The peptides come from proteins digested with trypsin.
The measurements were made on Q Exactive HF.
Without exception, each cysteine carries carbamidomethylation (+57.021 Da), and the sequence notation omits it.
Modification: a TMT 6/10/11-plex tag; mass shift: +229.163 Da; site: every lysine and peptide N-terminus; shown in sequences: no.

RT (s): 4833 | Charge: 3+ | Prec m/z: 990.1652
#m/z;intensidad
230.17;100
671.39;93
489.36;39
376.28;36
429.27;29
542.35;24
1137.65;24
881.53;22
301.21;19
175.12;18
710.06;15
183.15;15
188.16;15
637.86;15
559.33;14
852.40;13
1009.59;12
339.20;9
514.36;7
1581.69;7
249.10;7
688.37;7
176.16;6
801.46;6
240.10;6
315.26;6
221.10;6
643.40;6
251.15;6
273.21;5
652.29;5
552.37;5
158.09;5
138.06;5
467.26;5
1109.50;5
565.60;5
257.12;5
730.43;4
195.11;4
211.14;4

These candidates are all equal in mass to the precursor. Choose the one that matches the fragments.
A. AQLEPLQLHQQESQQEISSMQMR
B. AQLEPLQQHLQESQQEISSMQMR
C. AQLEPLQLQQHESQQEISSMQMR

Choice B (AQLEPLQQHLQESQQEISSMQMR). Matched b and y ions per candidate: 11 for A, 13 for B and 10 for C.

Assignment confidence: high
Fragment ions: 158.09 [y1-NH3] | 175.12 [y1] | 183.15 [int(PL-CO)] | 211.14 [int(PL)] | 230.17 [tag ion] | 251.15 [int(HL)] | 257.12 [int(QQ)] | 273.21 [a1] | 301.21 [b1] | 339.20 [int(PLQ)] | 429.27 [b2] | 467.26 [int(PLQQ)] | 514.36 [a3] | 542.35 [b3] | 637.86 [b9++] | 643.40 [a4] | 652.29 [y5] | 671.39 [b4] | 852.40 [y7] | 881.53 [b6] | 1009.59 [b7] | 1109.50 [y9] | 1137.65 [b8] | 1581.69 [y13]